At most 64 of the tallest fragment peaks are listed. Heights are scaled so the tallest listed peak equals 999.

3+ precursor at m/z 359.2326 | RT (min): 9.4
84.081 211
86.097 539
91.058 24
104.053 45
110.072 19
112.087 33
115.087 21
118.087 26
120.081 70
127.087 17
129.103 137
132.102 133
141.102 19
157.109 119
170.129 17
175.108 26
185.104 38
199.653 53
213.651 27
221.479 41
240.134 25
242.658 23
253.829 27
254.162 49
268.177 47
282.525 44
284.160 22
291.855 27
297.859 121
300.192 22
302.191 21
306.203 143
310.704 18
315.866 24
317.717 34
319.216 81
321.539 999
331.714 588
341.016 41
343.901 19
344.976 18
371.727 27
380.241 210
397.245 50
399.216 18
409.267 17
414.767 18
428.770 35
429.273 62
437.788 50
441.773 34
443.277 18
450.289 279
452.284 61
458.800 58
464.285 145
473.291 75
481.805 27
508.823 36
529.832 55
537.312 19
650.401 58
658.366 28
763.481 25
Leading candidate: RRLPRPPAI (fairly high, 95%)
Cleavages seen: 5 of 8 | Species: Homo sapiens | Precursor neutral mass: 1074.676 Da
Peak labels: y1 at 132.102 | y3 at 300.192 | y4 at 397.245 | y6 at 650.401 | y7 at 763.481 | b2^2+ at 157.109 | b3^2+ at 213.651 | b3-17 at 409.267 | b5-17^2+ at 331.714 | b6-17^2+ at 380.241 | b7-17^2+ at 428.770 | b8-17^2+ at 464.285 | immonium L/I at 86.097 | immonium R-17 at 112.087

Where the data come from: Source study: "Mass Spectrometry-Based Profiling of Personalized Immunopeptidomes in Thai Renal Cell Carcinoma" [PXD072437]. The sample was prepared from Homo sapiens. Immunopeptidomes of renal cell carcinoma tumours from 13 patients were profiled to find tumour-specific HLA class I ligands and neoantigens. Patient exome sequencing gave personalised protein databases. Peptides were identified by database search and de novo sequencing, and each tumour's peptides were fractionated and run as a fraction series. Conditions of this sample: material: kidney tumour tissue; clinical group: renal cell carcinoma; extract: HLA class I immunopeptides (W6/32 immunoprecipitation); fraction: 2. Peptides analyzed as is, no protease digest. Instrument = Q Exactive HF.